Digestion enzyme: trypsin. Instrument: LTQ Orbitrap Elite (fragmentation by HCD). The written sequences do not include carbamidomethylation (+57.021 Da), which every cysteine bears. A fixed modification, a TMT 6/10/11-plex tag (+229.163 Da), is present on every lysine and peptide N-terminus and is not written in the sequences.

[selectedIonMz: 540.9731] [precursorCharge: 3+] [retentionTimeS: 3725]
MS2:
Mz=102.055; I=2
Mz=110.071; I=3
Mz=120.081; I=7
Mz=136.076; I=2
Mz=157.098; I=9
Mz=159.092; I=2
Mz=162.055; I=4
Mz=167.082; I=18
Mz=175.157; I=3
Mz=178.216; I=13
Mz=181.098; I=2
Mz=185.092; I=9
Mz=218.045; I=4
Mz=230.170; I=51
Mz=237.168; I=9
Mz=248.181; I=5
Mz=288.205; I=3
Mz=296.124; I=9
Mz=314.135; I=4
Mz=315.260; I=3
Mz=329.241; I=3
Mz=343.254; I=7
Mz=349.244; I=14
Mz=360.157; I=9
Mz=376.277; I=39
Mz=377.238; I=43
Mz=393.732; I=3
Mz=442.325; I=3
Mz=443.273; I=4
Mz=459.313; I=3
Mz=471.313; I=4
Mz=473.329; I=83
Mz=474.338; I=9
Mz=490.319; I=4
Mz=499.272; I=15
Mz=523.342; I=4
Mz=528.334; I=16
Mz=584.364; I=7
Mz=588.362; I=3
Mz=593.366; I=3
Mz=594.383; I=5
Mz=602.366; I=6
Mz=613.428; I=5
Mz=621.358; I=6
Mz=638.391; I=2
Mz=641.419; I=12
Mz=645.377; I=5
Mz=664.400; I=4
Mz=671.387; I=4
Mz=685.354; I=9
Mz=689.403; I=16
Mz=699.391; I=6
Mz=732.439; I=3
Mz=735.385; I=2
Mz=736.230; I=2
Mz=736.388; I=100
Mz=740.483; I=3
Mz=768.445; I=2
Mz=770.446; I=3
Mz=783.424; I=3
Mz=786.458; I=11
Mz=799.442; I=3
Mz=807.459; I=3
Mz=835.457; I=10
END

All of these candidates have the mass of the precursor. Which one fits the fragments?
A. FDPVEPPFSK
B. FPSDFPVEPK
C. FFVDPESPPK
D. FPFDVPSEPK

Choose D, FPFDVPSEPK. Matched b and y ions by option: 2 for A, 5 for B, 7 for C and 11 for D.

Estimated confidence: 0.99
Fragment matches:
ion	m/z
b4+	736.388
y2+	473.329
cleaved tag	230.170
b1+	377.238
y1+	376.277
internal PS-H2O	167.082
y4+	689.403
a1+	349.244
y5+	786.458
b5+	835.457
internal PS-CO	157.098
internal PS	185.092
y2++	237.168
internal PSE-H2O	296.124
internal PFD	360.157
F immonium	120.081
y3-H2O+	584.364
b3+	621.358
y3+	602.366
y4-H2O+	671.387
internal PSE	314.135
a5+	807.459
a3+	593.366
y5++	393.732
E immonium	102.055
y5-H2O+	768.445